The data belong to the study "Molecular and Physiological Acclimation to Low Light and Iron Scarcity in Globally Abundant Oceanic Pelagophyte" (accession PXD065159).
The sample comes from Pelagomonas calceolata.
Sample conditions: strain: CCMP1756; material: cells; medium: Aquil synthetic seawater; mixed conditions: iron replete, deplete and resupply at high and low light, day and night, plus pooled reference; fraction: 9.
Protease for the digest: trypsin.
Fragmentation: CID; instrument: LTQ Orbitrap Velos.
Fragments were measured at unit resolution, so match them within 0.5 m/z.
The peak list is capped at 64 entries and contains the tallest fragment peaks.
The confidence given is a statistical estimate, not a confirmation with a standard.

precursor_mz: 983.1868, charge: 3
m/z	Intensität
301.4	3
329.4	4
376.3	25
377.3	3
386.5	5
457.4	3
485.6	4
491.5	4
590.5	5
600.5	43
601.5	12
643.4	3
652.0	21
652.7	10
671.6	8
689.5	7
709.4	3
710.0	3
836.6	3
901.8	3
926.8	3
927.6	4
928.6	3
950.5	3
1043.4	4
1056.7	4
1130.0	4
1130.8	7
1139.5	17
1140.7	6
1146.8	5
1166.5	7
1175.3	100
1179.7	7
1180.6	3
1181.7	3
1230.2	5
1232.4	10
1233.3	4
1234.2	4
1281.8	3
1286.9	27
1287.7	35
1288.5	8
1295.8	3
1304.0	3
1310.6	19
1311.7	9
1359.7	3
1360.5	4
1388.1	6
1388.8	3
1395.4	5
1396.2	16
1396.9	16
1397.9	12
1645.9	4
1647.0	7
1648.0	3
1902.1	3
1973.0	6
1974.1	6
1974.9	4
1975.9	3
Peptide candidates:
1) (+229.16)-VGVDAPSATTATTEDRFYFVVDK(+229.16)	99%
PTMs: a TMT 6/10/11-plex tag on the N-terminus and a TMT 6/10/11-plex tag on K23
Elemental formula: C127[13C]8H209N29[15N]2O42
Calculated monoisotopic mass: 2946.5380 Da
Explained intensity: 41%
Protein match: EGF-like domain-containing protein (PECAL_1P08530, A0A8J2SA68)
Location: 611-633
Taxon: Pelagomonas calceolata
Labelled peaks: 376.3 y1, 491.5 y2, 590.5 y3, 689.5 y4, 836.6 y5, 1146.8 y7, 652.0 y8 2+, 709.4 y9 2+, 1139.5 y18 2+, 1232.4 y20 2+, 1281.8 y21 2+, 1310.6 y22 2+, 329.4 b1, 386.5 b2, 926.8 b8, 1645.9 b15, 1056.7 b18 2+, 1179.7 b20 2+, 1286.9 b22 2+, 301.4 a1, 457.4 a3, 600.5 b4 or b11 2+, 671.6 b5 or y4-H2O, 377.3 y1 isotope